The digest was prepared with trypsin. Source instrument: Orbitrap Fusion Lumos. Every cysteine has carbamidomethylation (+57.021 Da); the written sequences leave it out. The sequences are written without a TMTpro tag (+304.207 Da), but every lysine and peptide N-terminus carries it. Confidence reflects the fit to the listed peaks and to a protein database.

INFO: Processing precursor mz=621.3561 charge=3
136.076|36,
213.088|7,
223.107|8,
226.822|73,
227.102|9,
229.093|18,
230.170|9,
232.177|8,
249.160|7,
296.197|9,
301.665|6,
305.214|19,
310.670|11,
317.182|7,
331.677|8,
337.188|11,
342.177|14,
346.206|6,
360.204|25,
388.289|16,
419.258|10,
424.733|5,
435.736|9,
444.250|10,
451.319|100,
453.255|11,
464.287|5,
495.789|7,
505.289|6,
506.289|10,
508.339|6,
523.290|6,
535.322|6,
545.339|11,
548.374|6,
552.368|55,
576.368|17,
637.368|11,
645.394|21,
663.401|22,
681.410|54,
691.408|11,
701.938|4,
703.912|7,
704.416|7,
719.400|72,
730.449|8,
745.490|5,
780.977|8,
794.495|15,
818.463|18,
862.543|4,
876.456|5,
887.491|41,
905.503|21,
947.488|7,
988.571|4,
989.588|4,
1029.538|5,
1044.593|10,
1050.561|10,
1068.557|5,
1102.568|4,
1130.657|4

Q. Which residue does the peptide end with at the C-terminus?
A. That is lysine (K).

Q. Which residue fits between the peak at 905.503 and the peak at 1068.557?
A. A residue mass of 163.063, that of tyrosine (Y), matches the observed gap of 163.054.

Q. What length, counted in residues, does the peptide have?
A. 11 residues.

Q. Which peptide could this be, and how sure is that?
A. NSNVVSYIETK
P(correct): 99%

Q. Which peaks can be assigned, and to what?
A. 136.076 imm(Y) | 305.214 cleaved tag | 419.258 b1 | 451.319 y1 | 506.289 b2 | 552.368 y2 | 663.401 y3-H2O | 681.410 y3 | 691.408 a4 | 719.400 b4 | 794.495 y4 | 818.463 b5 | 887.491 b6-H2O | 905.503 b6 | 1044.593 y6 | 1050.561 b7-H2O | 1068.557 b7

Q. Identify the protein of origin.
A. Uncharacterized protein (Bd1199, Q6MNP4), residues 2 to 12.